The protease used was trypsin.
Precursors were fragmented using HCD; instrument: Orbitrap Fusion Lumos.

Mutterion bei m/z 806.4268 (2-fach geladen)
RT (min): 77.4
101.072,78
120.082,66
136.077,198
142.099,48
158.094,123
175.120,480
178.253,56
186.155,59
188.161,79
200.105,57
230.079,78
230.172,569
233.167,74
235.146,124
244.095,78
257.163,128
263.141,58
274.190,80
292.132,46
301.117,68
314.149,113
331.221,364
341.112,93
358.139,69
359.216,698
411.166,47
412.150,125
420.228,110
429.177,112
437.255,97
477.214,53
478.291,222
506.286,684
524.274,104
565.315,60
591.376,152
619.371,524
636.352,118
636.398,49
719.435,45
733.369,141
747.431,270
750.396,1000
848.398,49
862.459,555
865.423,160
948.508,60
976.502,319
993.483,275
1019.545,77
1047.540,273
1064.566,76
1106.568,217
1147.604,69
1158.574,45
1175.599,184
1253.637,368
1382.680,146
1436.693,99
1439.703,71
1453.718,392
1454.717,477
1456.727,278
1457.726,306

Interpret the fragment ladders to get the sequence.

The precursor at m/z 806.4268 with charge 2+ has a neutral mass of 1610.839 Da.

The y series is read from the C-terminus and starts from water plus a proton (19.018):
y1 175.120: +156.102 = R
y2 274.190: +99.070 = V
y3 437.255: +163.065 = Y
y4 565.315: +128.060 = Q
y5 636.352: +71.037 = A
y6 750.396: +114.044 = N
y7 865.423: +115.027 = D
y8 993.483: +128.060 = Q
y9 1106.568: +113.085 = L/I
y10 1253.637: +147.069 = F
Going from the last y ion to the whole peptide (MH+): 358.21 = E with the terminal +229.16

b ladder, starting at 1.007 for a proton, read from the N-terminus:
b1 359.216: +358.209 = E with the terminal +229.16
b2 506.286: +147.070 = F
b3 619.371: +113.085 = L/I
b4 747.431: +128.060 = Q
b5 862.459: +115.028 = D
b6 976.502: +114.043 = N
b7 1047.540: +71.038 = A
b8 1175.599: +128.059 = Q
Last b ion to MH+ minus water: 418.24 = residues not identified by this step

Match = [+229.1629]-EFIQDNAQYVR, mass (calc.) = 1610.826 Da. The steps do not tell L from I, so the letters chosen there are not shown by the ladders.

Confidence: very strong
Marked peaks: y1 = 175.120, y2 = 274.190, y3 = 437.255, y4 = 565.315, y5 = 636.352, y6 = 750.396, y7 = 865.423, y8 = 993.483, y9 = 1106.568, y10 = 1253.637, b1 = 359.216, b2 = 506.286, b3 = 619.371, b4 = 747.431, b5 = 862.459, b6 = 976.502, b7 = 1047.540, b8 = 1175.599, y1-NH3 = 158.094, y2-NH3 = 257.163, y3-NH3 = 420.228, y6-NH3 = 733.369, y7-NH3 = 848.398, b8-NH3 = 1158.574, a1 = 331.221, a2 = 478.291, a3 = 591.376, a4 = 719.435, a6 = 948.508, a7 = 1019.545, a8 = 1147.604, internal AQ = 200.105, internal DN = 230.079, internal YV-CO = 235.146, internal QD = 244.095, internal YV = 263.141, internal QY = 292.132, internal DNA = 301.117, internal NAQ = 314.149, internal QDN = 358.139, internal QDNA = 429.177, internal NAQY = 477.214, immonium Q = 101.072, immonium F = 120.082, immonium Y = 136.077, cleaved tag = 230.172